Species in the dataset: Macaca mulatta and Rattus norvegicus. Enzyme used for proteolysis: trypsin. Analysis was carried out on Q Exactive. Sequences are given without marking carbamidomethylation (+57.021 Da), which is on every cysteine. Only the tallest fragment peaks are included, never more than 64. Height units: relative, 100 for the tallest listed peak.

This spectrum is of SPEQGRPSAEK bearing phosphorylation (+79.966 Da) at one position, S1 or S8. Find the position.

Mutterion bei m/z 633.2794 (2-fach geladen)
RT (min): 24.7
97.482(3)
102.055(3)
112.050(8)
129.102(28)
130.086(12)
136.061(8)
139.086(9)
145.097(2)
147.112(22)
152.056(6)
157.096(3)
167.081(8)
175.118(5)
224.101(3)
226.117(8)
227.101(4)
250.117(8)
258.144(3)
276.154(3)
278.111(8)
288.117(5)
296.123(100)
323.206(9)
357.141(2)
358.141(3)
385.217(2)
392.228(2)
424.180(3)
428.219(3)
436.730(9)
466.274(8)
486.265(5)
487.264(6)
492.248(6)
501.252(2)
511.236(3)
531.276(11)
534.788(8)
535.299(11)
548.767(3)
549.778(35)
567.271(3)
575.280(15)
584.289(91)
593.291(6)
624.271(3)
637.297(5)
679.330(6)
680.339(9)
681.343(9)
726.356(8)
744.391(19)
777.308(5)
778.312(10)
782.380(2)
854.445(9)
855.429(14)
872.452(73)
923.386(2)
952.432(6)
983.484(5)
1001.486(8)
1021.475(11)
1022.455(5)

The residue carrying it is S1: S(+79.97)PEQGRPSAEK. Agreement with y10++ at 549.778, y7 at 744.391 and y8 at 872.452 is found for S1 but not for S8.

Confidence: 99%
Peak assignments: {"147.112": "y1 +K", "276.154": "y2 +E", "531.276": "y5 +PSA", "744.391": "y7 +GR", "872.452": "y8 +Q", "436.730": "y8++", "1001.486": "y9 +E", "501.252": "y9++", "549.778": "y10++ +P", "129.102": "y1-H2O", "130.086": "y1-NH3", "258.144": "y2-H2O", "854.445": "y8-H2O", "855.429": "y8-NH3", "428.219": "y8-NH3++", "983.484": "y9-H2O", "492.248": "y9-H2O++", "167.081": "b2-H3PO4", "296.123": "b3-H3PO4", "424.180": "b4-H3PO4", "637.297": "b6-H3PO4", "511.236": "b10-H3PO4++", "584.289": "prec-H3PO4++", "624.271": "prec-H2O++", "227.101": "int(PE)", "288.117": "int(SAE)", "102.055": "imm(E)"}